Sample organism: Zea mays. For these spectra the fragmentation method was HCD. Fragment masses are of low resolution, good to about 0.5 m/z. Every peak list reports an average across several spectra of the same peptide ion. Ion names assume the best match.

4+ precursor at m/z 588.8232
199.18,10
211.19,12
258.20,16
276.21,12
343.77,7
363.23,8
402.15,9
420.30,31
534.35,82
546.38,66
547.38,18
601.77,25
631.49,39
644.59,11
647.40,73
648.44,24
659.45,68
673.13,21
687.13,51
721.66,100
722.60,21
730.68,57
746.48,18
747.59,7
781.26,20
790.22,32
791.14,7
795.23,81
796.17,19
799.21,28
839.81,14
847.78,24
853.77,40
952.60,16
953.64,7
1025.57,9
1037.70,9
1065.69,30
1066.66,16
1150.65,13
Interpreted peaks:
y2 +EK: 276.21
y3 +S: 363.23
y4 +G: 420.30
y5 +N: 534.35
y6 +I: 647.40
y7 +V: 746.48
y11: 1150.65
y12++ +H: 644.59
y15++ +PVL: 799.21
y16++ +P: 847.78
b4: 546.38
b5 +L: 659.45
b8 +PPV: 952.60
b9 +L: 1065.69
b12++ +HGI: 687.13
b13++ +S: 730.68
b15++ +FV: 853.77
y2-H2O: 258.20
y15-H2O++: 790.22
b13-H2O++: 721.66
b14-H2O++: 795.23
a9: 1037.70
y6 isotope: 648.44
y7 isotope: 747.59
b8 isotope: 953.64
b9 isotope: 1066.66
Assignment: YRPELPPVLHGISFVINGSEK (confidence 99%)
Molecular formula: C109H170N28O30 | Calculated mass: 2351.2638 Da | Intensity explained: 80% | Cleavages seen: 14 of 20 | Stretches of unproven order: Y1-E4, P7-V8, G11-I12, E20-K21